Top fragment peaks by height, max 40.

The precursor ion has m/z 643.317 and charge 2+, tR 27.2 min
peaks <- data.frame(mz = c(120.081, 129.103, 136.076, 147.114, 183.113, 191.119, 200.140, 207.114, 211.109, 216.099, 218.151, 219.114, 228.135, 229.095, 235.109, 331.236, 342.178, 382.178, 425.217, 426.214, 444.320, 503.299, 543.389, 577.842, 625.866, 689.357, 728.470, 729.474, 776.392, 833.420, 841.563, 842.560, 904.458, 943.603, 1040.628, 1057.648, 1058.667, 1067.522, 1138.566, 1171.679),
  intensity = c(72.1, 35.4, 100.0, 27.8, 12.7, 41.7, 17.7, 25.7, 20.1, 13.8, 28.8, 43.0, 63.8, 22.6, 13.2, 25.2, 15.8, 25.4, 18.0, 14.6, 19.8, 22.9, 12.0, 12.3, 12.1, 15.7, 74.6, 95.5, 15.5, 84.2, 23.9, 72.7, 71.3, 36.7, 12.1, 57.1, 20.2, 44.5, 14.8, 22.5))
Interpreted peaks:
imm(Y)	136.076
y8	833.420
imm(F)	120.081
y9	904.458
y10	1067.522
b2	219.114
a2	191.119
y1-H2O	129.103
y1	147.114
int AY-CO	207.114
b3	382.178
y4	503.299
y7	776.392
y11	1138.566
int AGS	216.099
int AY	235.109
ID: FAYAGSGEWGLK 99%
Calculated mass: 1284.6139 Da | Explained intensity: 47% | Backbone bonds with an ion: 7 of 11 | Measured neutral mass: 1284.619 Da
Another precursor seems to contribute: INNTLGQVLLAK, 2+, precursor 642.40. Ions: y2 218.151, b2 228.135, y3 331.236, b3 342.178, y4 444.320, y5 543.389, y7 728.470

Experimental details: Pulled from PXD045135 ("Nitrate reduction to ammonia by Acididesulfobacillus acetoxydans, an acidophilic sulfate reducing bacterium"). The biological material was derived from Acididesulfobacillus acetoxydans. Proteins were digested with trypsin. Peptides were fragmented with HCD and the spectra were recorded on Orbitrap Exploris 480.